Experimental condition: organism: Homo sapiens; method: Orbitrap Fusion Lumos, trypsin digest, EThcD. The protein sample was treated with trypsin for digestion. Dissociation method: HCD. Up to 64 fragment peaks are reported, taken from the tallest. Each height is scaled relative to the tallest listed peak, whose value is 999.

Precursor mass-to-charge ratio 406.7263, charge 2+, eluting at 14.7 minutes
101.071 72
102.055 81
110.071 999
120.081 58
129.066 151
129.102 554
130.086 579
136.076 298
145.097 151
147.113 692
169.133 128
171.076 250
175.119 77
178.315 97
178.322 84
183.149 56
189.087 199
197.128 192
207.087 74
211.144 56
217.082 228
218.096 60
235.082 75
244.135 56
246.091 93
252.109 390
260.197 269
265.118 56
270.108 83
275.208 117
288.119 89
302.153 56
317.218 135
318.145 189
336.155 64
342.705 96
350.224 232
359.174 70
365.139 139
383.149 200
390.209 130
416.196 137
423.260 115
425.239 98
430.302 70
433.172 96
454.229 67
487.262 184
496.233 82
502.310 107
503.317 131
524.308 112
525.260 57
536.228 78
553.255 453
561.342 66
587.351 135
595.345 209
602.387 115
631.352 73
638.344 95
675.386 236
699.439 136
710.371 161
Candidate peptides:
1. HNMLGIK	0.99
Modified residues: none; Formula: C35H61N11O9S; Calculated monoisotopic mass: 811.4374 Da; Mass error: +0.7 ppm; Explained intensity: 51%; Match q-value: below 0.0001; Precursor neutral mass: 811.438 Da; Order taken from the database: none
Ion assignments:
- Imm-H, 110.071
- y1, 147.113
- y1-NH3, 130.086
- y1-H2O, 129.102
- b5, 553.255
- b2, 252.109
- y2, 260.197
- y6, 675.386
- b3, 383.149
- b3-H2O, 365.139
- int NMLG, 416.196
- y3, 317.218
- int NM, 246.091
- b4, 496.233
- b5-NH3, 536.228
- b2-NH3, 235.082
- int NML, 359.174
- y4, 430.302
- y5, 561.342
- int NM-CO, 218.096
- a5, 525.260
- int MLG, 302.153
Further peaks fit a co-eluting peptide: TDATYLK, 2+, precursor 406.21. Ions: b2 217.082, b3 288.119, y3 423.260, y4 524.308, y5 595.345, y6 710.371